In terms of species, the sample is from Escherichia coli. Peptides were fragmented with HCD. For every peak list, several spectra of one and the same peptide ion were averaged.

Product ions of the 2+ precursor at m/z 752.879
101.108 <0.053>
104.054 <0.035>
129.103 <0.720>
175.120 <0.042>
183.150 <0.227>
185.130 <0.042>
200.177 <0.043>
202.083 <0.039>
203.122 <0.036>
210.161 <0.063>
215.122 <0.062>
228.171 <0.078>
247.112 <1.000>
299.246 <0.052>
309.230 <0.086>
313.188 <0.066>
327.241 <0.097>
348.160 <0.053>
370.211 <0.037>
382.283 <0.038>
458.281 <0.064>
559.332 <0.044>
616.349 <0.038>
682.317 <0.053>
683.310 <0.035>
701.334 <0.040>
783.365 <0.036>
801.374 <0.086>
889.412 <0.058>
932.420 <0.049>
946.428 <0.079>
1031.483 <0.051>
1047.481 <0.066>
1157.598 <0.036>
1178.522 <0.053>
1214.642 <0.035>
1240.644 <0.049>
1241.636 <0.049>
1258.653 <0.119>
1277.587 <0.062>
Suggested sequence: KVVMTGPSKDNTPM, almost certain
Calculated monoisotopic mass: 1503.7425 Da
Matched intensity: 60%
Protein: Glyceraldehyde-3-phosphate dehydrogenase A (gapA, P0A9B2)
Taxon: Escherichia coli
Stretches of unproven order: K1-V2, P7-N11, P13-M14
Matched peaks: {"247.112": "y2", "1258.653": "b12", "327.241": "b3", "309.230": "b3-H2O", "946.428": "y9", "228.171": "b2", "1047.481": "y10", "313.188": "int PSK", "458.281": "b4", "210.161": "b2-H2O", "1277.587": "y12", "889.412": "y8", "101.108": "a1", "348.160": "y3", "1178.522": "y11", "299.246": "a3", "1241.636": "b12-H2O isotope", "1240.644": "b12-H2O", "559.332": "b5", "200.177": "a2", "616.349": "b6", "370.211": "int GPSK", "1157.598": "b11", "104.054": "immonium M"}